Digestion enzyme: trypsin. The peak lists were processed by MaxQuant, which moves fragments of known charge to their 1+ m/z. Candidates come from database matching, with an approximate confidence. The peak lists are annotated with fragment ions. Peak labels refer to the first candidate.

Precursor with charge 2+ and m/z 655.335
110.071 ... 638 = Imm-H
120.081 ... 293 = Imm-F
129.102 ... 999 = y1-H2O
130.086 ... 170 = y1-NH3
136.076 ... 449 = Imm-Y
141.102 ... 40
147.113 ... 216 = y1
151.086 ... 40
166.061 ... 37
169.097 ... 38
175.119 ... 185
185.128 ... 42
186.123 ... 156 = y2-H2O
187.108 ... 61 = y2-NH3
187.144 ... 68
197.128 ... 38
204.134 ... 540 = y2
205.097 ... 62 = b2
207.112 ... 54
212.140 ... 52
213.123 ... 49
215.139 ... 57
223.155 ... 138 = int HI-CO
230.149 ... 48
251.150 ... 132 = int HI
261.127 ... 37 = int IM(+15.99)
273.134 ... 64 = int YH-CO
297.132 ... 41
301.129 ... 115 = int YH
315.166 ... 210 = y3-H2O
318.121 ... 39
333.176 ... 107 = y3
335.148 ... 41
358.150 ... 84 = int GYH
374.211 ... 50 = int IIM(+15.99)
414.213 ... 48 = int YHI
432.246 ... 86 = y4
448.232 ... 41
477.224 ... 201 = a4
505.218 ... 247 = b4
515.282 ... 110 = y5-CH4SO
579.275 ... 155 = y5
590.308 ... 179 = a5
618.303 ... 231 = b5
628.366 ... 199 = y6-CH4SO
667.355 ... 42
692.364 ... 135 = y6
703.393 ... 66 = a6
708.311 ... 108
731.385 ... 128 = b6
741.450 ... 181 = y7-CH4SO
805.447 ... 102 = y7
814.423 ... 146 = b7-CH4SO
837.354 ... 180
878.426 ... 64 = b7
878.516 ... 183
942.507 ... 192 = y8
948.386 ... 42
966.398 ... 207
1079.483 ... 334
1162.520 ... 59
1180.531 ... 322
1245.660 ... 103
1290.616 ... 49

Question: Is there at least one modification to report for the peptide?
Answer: Yes, it carries oxidation on M7.

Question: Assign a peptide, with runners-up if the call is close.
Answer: FGYHIIM(+15.99)VEGK (confidence 99%)

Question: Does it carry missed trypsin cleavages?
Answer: No.